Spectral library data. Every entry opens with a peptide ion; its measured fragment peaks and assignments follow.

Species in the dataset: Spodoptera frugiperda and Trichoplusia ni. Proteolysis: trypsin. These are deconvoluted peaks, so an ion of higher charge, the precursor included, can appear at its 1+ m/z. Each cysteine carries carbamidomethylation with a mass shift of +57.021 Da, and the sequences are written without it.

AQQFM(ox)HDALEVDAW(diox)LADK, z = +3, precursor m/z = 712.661
```text
110.072 (54) = immonium H
115.087 (12)
120.081 (99) = immonium F
129.066 (9)
129.102 (43) = y1-H2O
130.065 (9)
130.086 (27) = y1-NH3
133.043 (10)
136.076 (100)
141.102 (12)
143.118 (13)
146.060 (9)
147.113 (50) = y1
155.081 (13)
156.076 (10)
157.134 (12)
159.076 (14)
165.102 (16)
166.050 (17)
169.097 (16)
173.129 (14)
174.055 (32)
175.087 (17)
175.119 (59)
179.049 (37)
183.077 (50) = b2-NH3
183.113 (17)
185.129 (14)
187.071 (19)
191.081 (11)
197.129 (9)
199.181 (19)
200.103 (57) = b2
200.139 (15)
201.123 (18)
202.050 (10)
212.103 (10)
215.139 (18)
226.119 (13)
227.175 (15)
228.134 (11)
231.095 (9)
235.107 (9)
235.144 (14)
240.098 (9)
240.134 (11)
242.150 (14)
243.133 (14)
253.093 (17)
262.140 (44) = y2
283.143 (19)
290.114 (13)
292.131 (24)
308.106 (91)
311.138 (10) = b3-NH3
312.180 (15)
326.133 (12)
330.182 (57)
333.176 (32) = y3
403.198 (10) = internal AW(diox)L
405.139 (38) = internal DAW(diox)
421.191 (74)
446.260 (22) = y4
448.217 (10)
480.260 (20)
518.229 (11) = internal DAW(diox)L
601.294 (17)
609.297 (25)
647.304 (12) = y5-NH3
658.228 (10)
660.372 (13)
664.334 (13) = y5
687.356 (17)
719.346 (9)
720.334 (12)
735.370 (38) = y6
737.359 (43)
832.411 (29)
839.309 (15)
850.404 (93)
871.439 (9)
910.354 (10)
919.421 (16)
921.479 (48)
945.382 (23) = b8
949.464 (41) = y8
976.446 (72)
978.466 (15)
992.516 (27)
1030.481 (11) = a9
1058.464 (13) = b9
1060.489 (9) = y9-H2O
1063.548 (11)
1073.502 (10)
1078.504 (27) = y9
1126.526 (9)
1144.544 (15)
1151.535 (12)
1220.515 (11)
1286.612 (9)
```
Probability correct: 90%